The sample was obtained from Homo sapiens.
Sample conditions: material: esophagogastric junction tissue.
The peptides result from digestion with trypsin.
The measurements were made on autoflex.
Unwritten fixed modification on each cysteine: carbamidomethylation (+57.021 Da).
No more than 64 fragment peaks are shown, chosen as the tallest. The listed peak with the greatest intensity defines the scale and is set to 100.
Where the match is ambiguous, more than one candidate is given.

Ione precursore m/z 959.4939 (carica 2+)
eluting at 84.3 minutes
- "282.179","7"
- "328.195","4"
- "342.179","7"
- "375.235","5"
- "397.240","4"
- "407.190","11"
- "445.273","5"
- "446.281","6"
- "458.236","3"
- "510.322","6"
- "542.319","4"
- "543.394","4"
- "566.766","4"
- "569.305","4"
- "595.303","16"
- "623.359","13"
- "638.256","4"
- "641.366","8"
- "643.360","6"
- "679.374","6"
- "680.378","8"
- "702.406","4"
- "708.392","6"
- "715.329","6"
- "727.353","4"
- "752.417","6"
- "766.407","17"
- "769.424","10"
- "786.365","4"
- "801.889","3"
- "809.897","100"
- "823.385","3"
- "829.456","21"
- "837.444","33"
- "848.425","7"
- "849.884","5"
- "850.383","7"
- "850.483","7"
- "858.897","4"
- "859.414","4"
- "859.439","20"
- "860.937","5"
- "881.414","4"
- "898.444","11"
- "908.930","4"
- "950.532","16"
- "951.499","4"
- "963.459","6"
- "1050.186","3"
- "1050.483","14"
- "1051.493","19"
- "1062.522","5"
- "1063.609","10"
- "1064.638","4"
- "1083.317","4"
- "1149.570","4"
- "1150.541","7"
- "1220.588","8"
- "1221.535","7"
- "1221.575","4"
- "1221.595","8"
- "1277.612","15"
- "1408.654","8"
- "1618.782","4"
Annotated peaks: y3 (375.235), y7 (848.425), y8 (963.459), y9 (1050.483), y11 (1220.588), y12 (1277.612), y13 (1408.654), y15 (1618.782), y15++ (809.897), y16++ (859.439), b4 (397.240), b5 (510.322), b6 (641.366), b8 (769.424), y10-NH3++ (566.766), b3-H2O (282.179), b6-H2O (623.359), b7-H2O (680.378), b9-H2O (850.483), y11 isotope (1221.595)
Leading candidate: VTVPLMGAVSDLCEALSR, probability 99%
Precursor error: +1.7 ppm | Bonds covered: 11 of 17 | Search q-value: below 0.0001 | Neutral mass: 1916.973 Da | Order not shown by the fragments: V1-T2, L12-A15, L16-R18
Likely interfering peptide: EAILNDEIYCPPETAVLLASYAVQAK (3+), giving y4 (445.273), y6 (679.374), y7 (766.407), y8 (837.444), b8 (898.444), y9 (950.532), y10 (1063.609), b10 (1221.535)